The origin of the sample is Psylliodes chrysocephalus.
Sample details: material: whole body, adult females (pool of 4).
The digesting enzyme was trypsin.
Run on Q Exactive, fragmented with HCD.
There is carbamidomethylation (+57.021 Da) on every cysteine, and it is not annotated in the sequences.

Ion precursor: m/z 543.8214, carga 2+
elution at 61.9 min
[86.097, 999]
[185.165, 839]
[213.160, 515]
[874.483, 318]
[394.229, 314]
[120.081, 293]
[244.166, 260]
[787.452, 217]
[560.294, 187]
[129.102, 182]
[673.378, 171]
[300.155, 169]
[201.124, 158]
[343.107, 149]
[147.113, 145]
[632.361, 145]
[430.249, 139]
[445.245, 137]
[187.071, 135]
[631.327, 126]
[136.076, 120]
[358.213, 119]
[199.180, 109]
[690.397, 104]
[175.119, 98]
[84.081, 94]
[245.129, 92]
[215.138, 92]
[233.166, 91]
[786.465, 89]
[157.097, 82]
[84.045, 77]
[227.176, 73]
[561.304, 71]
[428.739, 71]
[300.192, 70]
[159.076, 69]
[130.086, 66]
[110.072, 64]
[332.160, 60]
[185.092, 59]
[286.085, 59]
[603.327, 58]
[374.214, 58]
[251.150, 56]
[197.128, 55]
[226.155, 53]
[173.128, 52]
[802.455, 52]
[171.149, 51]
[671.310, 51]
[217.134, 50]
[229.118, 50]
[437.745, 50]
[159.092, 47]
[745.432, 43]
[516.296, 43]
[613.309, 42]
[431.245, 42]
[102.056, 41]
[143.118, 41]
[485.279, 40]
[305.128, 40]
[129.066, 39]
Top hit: VLSPFLWPK
Conf.: 99%
PTMs: none; Molecular formula: C56H83N11O11; Error: +0.8 ppm; Intensity explained: 66%
Peak identities:
imm. L/I 86.10
a2 185.17
b2 213.16
y7 874.48
y6^2 394.23
imm. F 120.08
y2 244.17
y6 787.45
y1-H2O 129.10
int LS 201.12
y1 147.11
y3 430.25
int LSPF 445.25
int PFL 358.21
y5 690.40
imm. K-NH3 84.08
int PF 245.13
int SP-CO 157.10
y7-H2O^2 428.74
b3 300.19
y1-NH3 130.09
int SPF 332.16
int SP 185.09
y2-H2O 226.16
int LS-CO 173.13
int PF-CO 217.13
y7^2 437.75
imm. W 159.09
y8-H2O^2 485.28